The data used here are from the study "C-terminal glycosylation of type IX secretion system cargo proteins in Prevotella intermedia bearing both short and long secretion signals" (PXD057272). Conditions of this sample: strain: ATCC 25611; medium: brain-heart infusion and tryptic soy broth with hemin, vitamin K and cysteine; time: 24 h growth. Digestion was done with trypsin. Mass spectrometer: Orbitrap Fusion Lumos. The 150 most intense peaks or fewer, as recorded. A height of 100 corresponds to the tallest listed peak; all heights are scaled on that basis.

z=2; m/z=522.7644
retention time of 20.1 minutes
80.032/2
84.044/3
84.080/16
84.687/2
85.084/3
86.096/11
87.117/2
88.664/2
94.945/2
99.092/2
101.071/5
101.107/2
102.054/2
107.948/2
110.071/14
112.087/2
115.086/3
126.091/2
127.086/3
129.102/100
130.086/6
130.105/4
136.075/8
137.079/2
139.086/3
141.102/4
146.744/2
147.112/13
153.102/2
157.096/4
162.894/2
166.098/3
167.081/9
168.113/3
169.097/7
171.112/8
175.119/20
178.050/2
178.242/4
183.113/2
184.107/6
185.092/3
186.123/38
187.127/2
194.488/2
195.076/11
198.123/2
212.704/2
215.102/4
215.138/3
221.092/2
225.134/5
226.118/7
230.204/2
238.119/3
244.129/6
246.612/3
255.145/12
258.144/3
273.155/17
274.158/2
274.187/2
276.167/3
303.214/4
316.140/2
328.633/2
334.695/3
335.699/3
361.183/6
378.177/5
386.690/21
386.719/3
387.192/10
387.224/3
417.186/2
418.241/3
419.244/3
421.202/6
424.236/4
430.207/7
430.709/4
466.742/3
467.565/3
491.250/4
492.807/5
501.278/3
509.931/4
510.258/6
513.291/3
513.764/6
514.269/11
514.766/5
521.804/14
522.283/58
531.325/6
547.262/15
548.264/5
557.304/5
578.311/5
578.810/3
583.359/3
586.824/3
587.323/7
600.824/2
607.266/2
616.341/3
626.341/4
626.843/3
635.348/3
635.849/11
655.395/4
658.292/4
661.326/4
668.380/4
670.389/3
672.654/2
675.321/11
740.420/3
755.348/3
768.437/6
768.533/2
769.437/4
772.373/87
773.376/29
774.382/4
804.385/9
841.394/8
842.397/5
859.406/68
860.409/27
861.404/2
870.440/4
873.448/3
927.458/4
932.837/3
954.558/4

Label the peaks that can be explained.
  175.119 y1+
  361.183 y3+
  547.262 y4+
  675.321 y5+
  772.373 y6+
  386.690 y6++
  859.406 y7+
  430.207 y7++
  186.123 b2+
  273.155 b3+
  658.292 y5-NH3+
  755.348 y6-NH3+
  378.177 y6-NH3++
  841.394 y7-H2O+
  421.202 y7-H2O++
  168.113 b2-H2O+
  169.097 b2-NH3+
  255.145 b3-H2O+
  513.764 precursor-H2O++
  157.096 internal SP-CO
  167.081 internal SP-H2O
  185.092 internal SP
  198.123 internal PQ-CO
  226.118 internal PQ
  84.044 immonium E-H2O
  84.080 immonium K-NH3
  101.071 immonium Q
  101.107 immonium K
  102.054 immonium E
  112.087 immonium R-NH3
  85.084 immonium K-NH3 M+1
  187.127 b2+ M+1
  274.158 b3+ M+1
  387.192 y6++ M+1
  430.709 y7++ M+1
  548.264 y4+ M+1
  773.376 y6+ M+1
  774.382 y6+ M+2
  842.397 y7-H2O+ M+1
  860.409 y7+ M+1

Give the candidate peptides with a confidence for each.
GKSPQWGER (confidence 99%)

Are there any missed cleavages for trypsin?
Yes; the enzyme missed 1, after K2.

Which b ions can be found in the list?
b2 and b3.